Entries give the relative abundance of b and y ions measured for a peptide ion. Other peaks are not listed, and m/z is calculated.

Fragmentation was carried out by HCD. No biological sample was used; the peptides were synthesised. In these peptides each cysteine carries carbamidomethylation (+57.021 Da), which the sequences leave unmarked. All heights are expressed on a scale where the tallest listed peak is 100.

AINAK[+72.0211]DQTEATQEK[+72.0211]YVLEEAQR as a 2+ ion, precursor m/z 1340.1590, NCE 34
175.119 55 y1
185.128 24 b2
299.171 47 b3
370.208 41 b4
374.215 50 y3
503.257 53 y4
570.325 16 b5
632.300 58 y5
685.352 15 b6
745.384 100 y6
844.452 55 y7
1007.516 62 y8
1207.632 59 y9
1336.674 48 y10
1464.733 26 y11
1565.781 56 y12
1636.818 53 y13
1765.860 26 y14
1866.908 16 y15

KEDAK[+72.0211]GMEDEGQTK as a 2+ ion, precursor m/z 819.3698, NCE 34
147.113 79 y1
258.145 41 b2
373.172 100 b3
433.241 43 y4
562.283 41 y5
677.310 29 y6
1076.456 13 b9

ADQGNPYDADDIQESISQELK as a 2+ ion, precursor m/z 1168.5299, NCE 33
147.113 39 y1
187.071 36 b2
260.197 32 y2
315.130 26 b3
372.151 26 b4
486.194 33 b5
604.330 100 y5
804.446 59 y7
925.936 48 y16^2
1061.547 38 y9
1404.685 36 y12
1475.722 60 y13
1590.749 41 y14
1850.865 57 y16

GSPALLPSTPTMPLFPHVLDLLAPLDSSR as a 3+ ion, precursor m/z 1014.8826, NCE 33
175.119 100 y1
242.114 12 b3
262.151 8 y2
313.151 56 b4
349.183 29 y3
426.235 48 b5
539.319 12 b6
674.347 34 y6
745.384 22 y7
945.528 28 y17^2
971.552 22 y9
1086.579 17 y10
1110.098 15 y20^2
1199.663 21 y11
1252.665 19 y23^2
1434.764 42 b28^2
1532.843 64 y14
1890.048 26 y17

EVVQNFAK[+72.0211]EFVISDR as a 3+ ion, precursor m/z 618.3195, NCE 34
175.119 45 y1
229.118 18 b2
290.146 5 y2
328.187 5 b3
377.178 44 y3
456.245 3 b4
490.262 100 y4
494.759 1 b8^2
533.282 6 y8^2
570.288 8 b5
589.330 66 y5
699.357 21 y11^2
717.357 12 b6
736.399 64 y6
788.394 9 b7
865.441 56 y7
988.510 6 b8
1065.557 19 y8
1117.552 5 b9
1136.595 11 y9
1283.663 3 y10
1397.706 3 y11

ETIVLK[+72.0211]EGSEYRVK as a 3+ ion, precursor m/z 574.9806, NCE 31
147.113 39 y1
201.645 3 y3^2
231.098 17 b2
246.181 10 y2
344.182 5 b3
378.729 3 b6^2
402.282 12 y3
419.725 5 y7^2
443.250 17 b4
484.246 4 y8^2
565.346 18 y4
579.798 2 b10^2
584.304 91 y9^2
640.846 100 y10^2
690.380 74 y11^2
694.388 7 y5
746.922 24 y12^2
781.420 18 y6
797.446 5 y13^2
838.442 37 y7
967.484 63 y8
1167.600 17 y9
1280.684 5 y10

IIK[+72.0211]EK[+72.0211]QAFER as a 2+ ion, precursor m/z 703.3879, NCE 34
175.119 20 y1
227.175 9 b2
304.162 8 y2
427.292 12 b3
451.230 14 y3
522.267 21 y4
556.334 1 b4
590.304 14 y8^2
646.846 3 y9^2
650.326 25 y5
850.442 49 y6
979.484 80 y7
1179.600 100 y8
1292.684 8 y9

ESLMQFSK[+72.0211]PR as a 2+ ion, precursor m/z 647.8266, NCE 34
175.119 55 y1
217.082 19 b2
272.172 51 y2
330.166 32 b3
461.206 3 b4
472.288 18 y3
559.320 63 y4
706.388 97 y5
834.447 100 y6
965.487 64 y7
1078.571 9 y8

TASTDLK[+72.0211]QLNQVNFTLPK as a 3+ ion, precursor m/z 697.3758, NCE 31
147.113 25 y1
173.092 49 b2
244.166 100 y2
395.203 8 b7^2
409.742 1 y7^2
458.297 12 y4
476.199 11 b5
515.774 1 b9^2
530.793 1 y9^2
589.283 15 b6
605.366 9 y5
686.359 7 b12^2
719.409 37 y6
751.422 7 y12^2
789.399 12 b7
818.477 26 y7
916.002 1 y15^2
917.457 14 b8
946.536 15 y8
1030.542 2 b9
1060.579 22 y9
1144.584 1 b10
1173.663 7 y10
1272.643 2 b11
1301.721 4 y11
1371.711 1 b12
1729.948 1 y14

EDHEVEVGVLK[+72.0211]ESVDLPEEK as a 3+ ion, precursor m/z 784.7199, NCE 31
147.113 100 y1
203.103 2 y3^2
276.155 21 y2
370.148 10 b6^2
382.136 7 b3
502.251 63 y4
511.178 10 b4
523.256 22 y9^2
554.269 13 b10^2
610.247 11 b5
615.335 63 y5
623.314 2 y10^2
718.849 17 b12^2
730.362 34 y6
739.289 17 b6
762.365 3 b13^2
829.430 7 y7
838.358 11 b7
895.379 28 b8
994.448 26 b9
1045.505 29 y9
1107.532 19 b10
1245.621 26 y10